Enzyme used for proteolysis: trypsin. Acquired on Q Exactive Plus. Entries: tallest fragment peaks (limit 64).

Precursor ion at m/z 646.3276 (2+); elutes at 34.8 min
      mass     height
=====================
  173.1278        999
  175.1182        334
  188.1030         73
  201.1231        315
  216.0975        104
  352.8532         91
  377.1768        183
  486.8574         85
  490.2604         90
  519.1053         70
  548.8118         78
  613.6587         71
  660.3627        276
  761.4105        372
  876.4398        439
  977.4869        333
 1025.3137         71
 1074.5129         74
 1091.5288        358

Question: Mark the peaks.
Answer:
* 175.1182 = y1 +R
* 377.1768 = y3 +SD
* 490.2604 = y4 +L
* 660.3627 = y6 +GL
* 761.4105 = y7 +T
* 876.4398 = y8 +D
* 977.4869 = y9 +T
* 1091.5288 = y10 +N
* 201.1231 = b2 +SL
* 173.1278 = a2
* 188.1030 = int(NT-CO)
* 216.0975 = int(NT)

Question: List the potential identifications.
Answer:
1) SLNTDTGLLSDR [confident]